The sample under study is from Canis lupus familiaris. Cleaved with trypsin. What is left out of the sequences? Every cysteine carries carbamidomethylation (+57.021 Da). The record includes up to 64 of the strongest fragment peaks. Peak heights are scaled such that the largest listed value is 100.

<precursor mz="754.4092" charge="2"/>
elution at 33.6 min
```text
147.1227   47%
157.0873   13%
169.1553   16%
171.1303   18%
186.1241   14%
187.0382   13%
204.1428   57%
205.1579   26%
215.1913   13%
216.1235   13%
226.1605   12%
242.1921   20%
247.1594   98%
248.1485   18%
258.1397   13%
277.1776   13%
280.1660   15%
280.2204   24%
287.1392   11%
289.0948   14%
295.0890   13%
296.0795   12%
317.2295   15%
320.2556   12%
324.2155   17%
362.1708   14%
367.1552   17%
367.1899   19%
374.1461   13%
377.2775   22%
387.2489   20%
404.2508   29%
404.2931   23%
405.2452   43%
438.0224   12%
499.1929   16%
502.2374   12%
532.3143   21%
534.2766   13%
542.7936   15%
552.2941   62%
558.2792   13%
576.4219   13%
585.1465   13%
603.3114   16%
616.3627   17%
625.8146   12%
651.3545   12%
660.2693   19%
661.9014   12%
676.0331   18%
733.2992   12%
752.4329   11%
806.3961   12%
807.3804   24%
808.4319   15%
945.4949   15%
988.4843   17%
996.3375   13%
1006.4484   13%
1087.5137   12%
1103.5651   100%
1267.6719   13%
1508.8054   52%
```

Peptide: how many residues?
Peptide length = 13 residues.

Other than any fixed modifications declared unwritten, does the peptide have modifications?
No modifications to list.

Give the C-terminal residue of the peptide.
The residue is lysine (K).

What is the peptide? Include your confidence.
KIYPTVNCQSLGK
Match confidence: 0.99

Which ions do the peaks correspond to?
1103.5651 = y10+ | 552.2941 = y10++ | 204.1428 = y2+ | 405.2452 = b3+ | 404.2508 = y4+ | 532.3143 = y5+ | 242.1921 = b2+ | 387.2489 = b3-H2O+ | 988.4843 = y9-H2O+ | 317.2295 = y3+ | 186.1241 = y2-H2O+ | 362.1708 = internal YPT | 806.3961 = y7+ | 1087.5137 = b9-NH3+

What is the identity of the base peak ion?
The identity of the m/z 1103.5651 peak is y10+: the last 10 residues (PTVNCQSLGK), charge 1+.